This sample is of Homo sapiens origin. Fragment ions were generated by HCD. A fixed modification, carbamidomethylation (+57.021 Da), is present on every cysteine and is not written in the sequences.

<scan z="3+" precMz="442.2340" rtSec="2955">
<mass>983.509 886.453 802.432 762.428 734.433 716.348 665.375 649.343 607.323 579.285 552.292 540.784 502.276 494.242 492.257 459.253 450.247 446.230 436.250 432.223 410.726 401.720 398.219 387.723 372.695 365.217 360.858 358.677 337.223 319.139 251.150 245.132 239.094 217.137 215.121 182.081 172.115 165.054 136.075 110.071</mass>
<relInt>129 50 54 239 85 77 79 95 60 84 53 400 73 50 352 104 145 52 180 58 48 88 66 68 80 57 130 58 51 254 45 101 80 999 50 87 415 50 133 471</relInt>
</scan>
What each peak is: 110.07 (imm. H), 136.08 (imm. Y), 182.08 (y1), 217.14 (a2), 245.13 (b2), 251.15 (internal IH), 319.14 (y2), 358.68 (y5^2+), 360.86 (y9^3+), 365.22 (internal IPPG), 398.22 (internal IHF), 432.22 (y3), 492.26 (y8^2+), 502.28 (internal PPGIH), 540.78 (y9^2+), 552.29 (internal PGIHF), 579.29 (y4), 649.34 (internal PPGIHF), 665.38 (internal PGIHFL), 716.35 (y5), 886.45 (y7), 983.51 (y8)
Candidate sequences:
#1 MIPPGIHFLHY, almost certain
Precursor mass error: +0.3 ppm
Share of listed intensity explained: 67%
Cleavages seen: 8 of 10
Species: Homo sapiens
Observed mass: 1323.680 Da